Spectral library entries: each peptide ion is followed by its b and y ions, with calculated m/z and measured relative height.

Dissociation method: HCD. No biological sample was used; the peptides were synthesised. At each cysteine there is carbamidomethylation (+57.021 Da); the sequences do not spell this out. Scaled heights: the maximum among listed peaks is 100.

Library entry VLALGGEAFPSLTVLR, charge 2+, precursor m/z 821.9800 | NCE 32
175.119 6 y(1)
213.160 62 b(2)
284.197 75 b(3)
288.203 3 y(2)
387.271 3 y(3)
397.281 3 b(4)
454.302 2 b(5)
466.782 1 y(8)^2+
488.319 6 y(4)
502.300 1 y(9)^2+
511.324 1 b(6)
601.403 2 y(5)
640.366 3 b(7)
680.385 1 y(13)^2+
688.435 4 y(6)
711.404 4 b(8)
715.904 1 y(14)^2+
785.488 100 y(7)
858.472 1 b(9)
932.556 40 y(8)
1003.594 41 y(9)
1132.636 12 y(10)
1189.658 29 y(11)
1246.679 80 y(12)
1359.763 16 y(13)
1430.800 12 y(14)
1543.884 1 y(15)

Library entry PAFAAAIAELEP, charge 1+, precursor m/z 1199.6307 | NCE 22
387.203 2 b(4)
458.240 4 b(5)
529.277 16 b(6)
642.361 24 b(7)
713.398 18 b(8)
842.441 36 b(9)
884.472 2 y(9)
955.525 44 b(10)
1084.567 100 b(11)

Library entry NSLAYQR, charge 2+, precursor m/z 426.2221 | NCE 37
175.119 46 y(1)
202.082 19 b(2)
303.178 15 y(2)
315.166 8 b(3)
466.241 41 y(3)
537.278 100 y(4)
650.362 34 y(5)
737.394 12 y(6)

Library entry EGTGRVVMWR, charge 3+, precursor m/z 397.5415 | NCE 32
175.119 40 y(1)
187.071 1 b(2)
361.198 46 y(2)
423.742 5 y(6)^2+
452.253 55 y(7)^2+
492.239 100 y(3)
502.777 23 y(8)^2+
531.287 26 y(9)^2+
591.307 29 y(4)
690.376 8 y(5)

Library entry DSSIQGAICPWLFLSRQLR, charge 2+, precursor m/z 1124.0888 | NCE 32
175.119 22 y(1)
288.203 4 y(2)
290.098 4 b(3)
588.262 4 b(6)
658.385 9 y(10)^2+
659.299 10 b(7)
738.401 7 y(11)^2+
794.943 4 y(12)^2+
858.972 6 y(14)^2+
923.001 4 y(15)^2+
1023.059 4 y(17)^2+
1066.575 100 y(18)^2+
1315.763 8 y(10)
1716.937 4 y(14)

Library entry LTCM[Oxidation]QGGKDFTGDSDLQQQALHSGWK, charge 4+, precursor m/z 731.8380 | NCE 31
147.113 64 y(1)
215.139 81 b(2)
307.656 7 y(5)^2+
333.192 15 y(2)
375.170 15 b(3)
390.214 31 y(3)
477.246 86 y(4)
504.218 17 b(9)^2+
522.205 9 b(4)
527.775 12 y(9)^2+
591.804 25 y(10)^2+
614.305 100 y(5)
628.276 9 b(11)^2+
648.346 26 y(11)^2+
650.264 10 b(5)
678.317 35 y(18)^3+
714.300 21 b(13)^2+
727.389 72 y(6)
749.376 28 y(13)^2+
759.029 16 y(21)^3+
764.307 10 b(7)
798.426 91 y(7)
815.330 42 b(15)^2+
835.400 62 y(15)^2+
850.727 28 y(23)^3+
885.924 46 y(16)^2+
904.071 41 y(24)^3+
926.484 56 y(8)
937.754 37 y(25)^3+
959.458 24 y(17)^2+
1007.428 12 b(9)
1054.543 57 y(9)
1182.601 26 y(10)

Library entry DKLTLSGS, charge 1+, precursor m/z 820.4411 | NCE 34
106.050 4 y(1)
163.071 3 y(2)
244.129 72 b(2)
250.103 28 y(3)
357.213 88 b(3)
363.187 13 y(4)
458.261 100 b(4)
464.235 21 y(5)
571.345 74 b(5)
577.319 9 y(6)
658.377 26 b(6)
705.414 8 y(7)
715.398 24 b(7)

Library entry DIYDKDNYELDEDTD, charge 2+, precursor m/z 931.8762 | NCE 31
134.045 4 y(1)
229.118 81 b(2)
235.092 100 y(2)
350.119 24 y(3)
392.182 4 b(3)
479.162 5 y(4)
507.209 11 b(4)
578.743 11 b(9)^2+
594.189 13 y(5)
635.285 12 b(10)^2+
707.273 14 y(6)
750.330 26 b(6)
836.316 5 y(7)
864.373 23 b(7)
865.357 20 b(14)^2+
1027.437 31 b(8)
1156.479 42 b(9)
1269.563 17 b(10)
1384.590 27 b(11)
1471.571 5 y(12)
1513.633 9 b(12)
1628.660 5 b(13)